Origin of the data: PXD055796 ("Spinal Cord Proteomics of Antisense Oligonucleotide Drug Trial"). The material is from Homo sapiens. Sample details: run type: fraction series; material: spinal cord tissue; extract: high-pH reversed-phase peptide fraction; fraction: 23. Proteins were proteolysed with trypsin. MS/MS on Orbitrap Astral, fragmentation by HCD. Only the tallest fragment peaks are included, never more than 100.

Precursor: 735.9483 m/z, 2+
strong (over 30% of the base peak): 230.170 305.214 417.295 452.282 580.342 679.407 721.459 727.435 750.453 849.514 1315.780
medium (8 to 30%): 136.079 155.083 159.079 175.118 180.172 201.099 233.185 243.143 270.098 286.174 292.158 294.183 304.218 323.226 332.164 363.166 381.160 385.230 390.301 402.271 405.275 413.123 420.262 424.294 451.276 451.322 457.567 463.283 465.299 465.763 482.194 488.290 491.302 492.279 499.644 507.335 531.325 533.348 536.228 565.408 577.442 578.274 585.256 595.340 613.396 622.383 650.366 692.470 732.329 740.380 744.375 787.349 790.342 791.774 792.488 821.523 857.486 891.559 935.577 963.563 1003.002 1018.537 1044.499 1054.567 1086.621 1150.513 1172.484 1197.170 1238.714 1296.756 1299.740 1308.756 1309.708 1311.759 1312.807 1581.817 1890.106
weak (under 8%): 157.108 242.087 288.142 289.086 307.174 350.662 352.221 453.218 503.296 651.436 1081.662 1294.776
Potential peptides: {"[TMTpro]-FQVAVNGK[TMTpro]": 0.99}
Modifications: a TMTpro tag on the N-terminus and a TMTpro tag on K8
Chemical formula: C55[13C]14H113N13[15N]4O17
Precursor error: -2.1 ppm
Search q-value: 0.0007
Organism: Homo sapiens
Order not shown by the fragments: none
Fragment annotation:
- cleaved tag, 305.214
- a1, 424.294
- y1, 451.322
- b1, 452.282
- b2, 580.342
- y3, 622.383
- b3, 679.407
- y4, 721.459
- p-17^2+, 727.435
- b4, 750.453
- y5, 792.488
- a5, 821.523
- b5, 849.514
- y6, 891.559
- b6, 963.563